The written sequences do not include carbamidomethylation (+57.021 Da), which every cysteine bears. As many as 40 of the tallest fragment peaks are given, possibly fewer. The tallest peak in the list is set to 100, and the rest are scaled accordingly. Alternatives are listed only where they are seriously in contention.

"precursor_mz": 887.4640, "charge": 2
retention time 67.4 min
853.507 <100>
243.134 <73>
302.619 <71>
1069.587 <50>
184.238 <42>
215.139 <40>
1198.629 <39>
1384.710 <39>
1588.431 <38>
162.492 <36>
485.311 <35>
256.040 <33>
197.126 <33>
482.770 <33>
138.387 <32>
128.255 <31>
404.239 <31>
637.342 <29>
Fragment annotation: {"a2+": 215.139, "b2+": 243.134, "y10-H2O++": 482.770, "y5+": 485.311, "y9+": 853.507, "y11+": 1069.587, "y12+": 1198.629, "y14+": 1384.710}
Possible peptides:
1) IEFSVESEPLGTAGPLK: 90%
Theoretical neutral mass: 1772.9196 Da
Error: -3.5 ppm
Explained intensity: 52%
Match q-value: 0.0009
Species: Aspergillus brasiliensis
Neutral mass: 1772.913 Da
Residues the ladder does not order: I1-E2, S4-V5, S7-E8, P9-T12, A13-K17

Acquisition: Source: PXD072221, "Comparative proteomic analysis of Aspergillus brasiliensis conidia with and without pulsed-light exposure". Organism(s): Aspergillus brasiliensis CBS 101740. Conditions of this sample: strain: CBS 101740; material: conidia; treatment: untreated control; dose: 0 J/cm2. The proteins had been digested by trypsin. Run on Q Exactive HF.